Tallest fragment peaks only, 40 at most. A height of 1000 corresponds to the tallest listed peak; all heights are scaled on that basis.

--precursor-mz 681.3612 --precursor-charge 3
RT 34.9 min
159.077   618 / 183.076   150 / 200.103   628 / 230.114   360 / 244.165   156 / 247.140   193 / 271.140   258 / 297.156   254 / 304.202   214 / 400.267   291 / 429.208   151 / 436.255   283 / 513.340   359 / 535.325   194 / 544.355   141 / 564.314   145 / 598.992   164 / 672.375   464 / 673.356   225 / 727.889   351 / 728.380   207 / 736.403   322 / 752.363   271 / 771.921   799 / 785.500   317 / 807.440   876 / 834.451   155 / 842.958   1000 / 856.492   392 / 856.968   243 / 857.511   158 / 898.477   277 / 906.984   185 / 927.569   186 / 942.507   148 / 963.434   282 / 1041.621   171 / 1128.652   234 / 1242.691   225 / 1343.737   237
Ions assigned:
544.355 → y4+
785.500 → y6+
927.569 → y8+
1041.621 → y9+
1128.652 → y10+
1242.691 → y11+
1343.737 → y12+
672.375 → y12++
736.403 → y13++
771.921 → y14++
807.440 → y15++
842.958 → y16++
906.984 → y17++
942.507 → y18++
159.077 → b2+
230.114 → b3+
429.208 → b5+
727.889 → y13-NH3++
834.451 → y16-NH3++
898.477 → y17-NH3++
200.103 → internal-AQ
271.140 → internal-AAQ
Candidate sequences:
1. SAAQAAAQTNSNAAGK[+56.0262]QLRK	85%
Chemical formula: C83H144N30O30
Calculated monoisotopic mass: 2041.0665 Da
Mass error: -2.3 ppm
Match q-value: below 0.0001
Taxon: Homo sapiens
Precursor neutral mass: 2041.062 Da
Order not shown by the fragments: S1-A2, G15-K16, Q17-K20

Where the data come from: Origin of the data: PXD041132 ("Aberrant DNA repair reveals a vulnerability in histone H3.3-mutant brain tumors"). Organism(s): Homo sapiens. Sample details: strain: U2OS; material: cells (histone gel bands from total extract). Enzyme used for proteolysis: trypsin. Recorded with HCD fragmentation (instrument: Q Exactive HF).